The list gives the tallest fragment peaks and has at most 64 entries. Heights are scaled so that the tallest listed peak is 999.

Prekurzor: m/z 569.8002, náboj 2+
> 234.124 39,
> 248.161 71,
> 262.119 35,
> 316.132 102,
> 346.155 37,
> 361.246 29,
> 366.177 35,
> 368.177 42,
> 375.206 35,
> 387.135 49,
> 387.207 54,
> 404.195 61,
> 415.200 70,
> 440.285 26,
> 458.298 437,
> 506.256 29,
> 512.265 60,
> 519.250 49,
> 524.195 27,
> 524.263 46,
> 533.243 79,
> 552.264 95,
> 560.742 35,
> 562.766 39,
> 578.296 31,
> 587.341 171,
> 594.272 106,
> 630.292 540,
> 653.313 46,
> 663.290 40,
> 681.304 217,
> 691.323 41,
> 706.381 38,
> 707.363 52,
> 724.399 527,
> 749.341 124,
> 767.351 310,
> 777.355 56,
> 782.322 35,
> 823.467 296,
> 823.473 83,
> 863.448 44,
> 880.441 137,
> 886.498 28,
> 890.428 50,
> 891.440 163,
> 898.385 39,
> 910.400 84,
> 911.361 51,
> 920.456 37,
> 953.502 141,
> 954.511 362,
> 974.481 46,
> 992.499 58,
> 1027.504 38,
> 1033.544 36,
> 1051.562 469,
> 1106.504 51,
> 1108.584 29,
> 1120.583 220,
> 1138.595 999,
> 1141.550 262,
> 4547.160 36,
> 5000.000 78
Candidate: SPMVHEPLTK
Conf.: almost certain, 99%
Modified residues: none; Molecular formula: C50H83N13O15S; Mass error: +0.5 ppm; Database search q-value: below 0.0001; Observed mass: 1137.586 Da
Peak annotations: y2 248.161, b3 316.132, y3 361.246, int. VHE 366.177, int. MVH 368.177, a4 387.207, b4 415.200, y4-H2O 440.285, y4 458.298, a5 524.263, b5 552.264, y5 587.341, int. PMVHE 594.272, a6 653.313, b6-H2O 663.290, b6 681.304, int. PMVHEP 691.323, y6 724.399, y7 823.467, a8 863.448, b8 891.440, y8 954.511, b9-H2O 974.481, b9 992.499, y9-H2O 1033.544, y9 1051.562, prec 1138.595

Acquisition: The analysed material came from Adineta vaga. Digestion of the proteins employed trypsin. Data acquired on timsTOF Pro.